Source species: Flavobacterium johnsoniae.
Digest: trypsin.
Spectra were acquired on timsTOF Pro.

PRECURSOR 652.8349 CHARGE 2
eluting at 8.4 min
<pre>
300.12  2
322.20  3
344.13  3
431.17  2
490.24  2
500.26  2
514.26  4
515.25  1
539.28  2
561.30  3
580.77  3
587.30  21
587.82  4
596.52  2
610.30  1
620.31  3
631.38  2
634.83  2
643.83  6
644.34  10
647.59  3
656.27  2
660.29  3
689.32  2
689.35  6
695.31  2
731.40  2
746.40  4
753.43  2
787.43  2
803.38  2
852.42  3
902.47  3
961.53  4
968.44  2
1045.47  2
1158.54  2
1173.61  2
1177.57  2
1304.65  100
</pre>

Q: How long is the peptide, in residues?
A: It contains 11 residues.

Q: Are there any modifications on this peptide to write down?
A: No modifications to list.

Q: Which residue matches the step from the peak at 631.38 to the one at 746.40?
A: The gap comes to 115.02. The residue that fits is aspartate (D), residue mass 115.03.

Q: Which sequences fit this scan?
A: MPDSKDKDQLK (90%)

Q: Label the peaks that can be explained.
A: 344.13 = b3, 431.17 = b4, 587.30 = y10++, 631.38 = y5, 643.83 = prec-H2O++, 656.27 = b6-H2O, 746.40 = y6, 961.53 = y8, 1045.47 = b9, 1158.54 = b10, 1173.61 = y10, 1304.65 = prec

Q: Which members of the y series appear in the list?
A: y5, y6, y8 and y10.

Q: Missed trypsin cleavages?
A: 2 missed, following K5 and K7.

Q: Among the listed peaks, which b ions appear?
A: b3, b4, b9 and b10.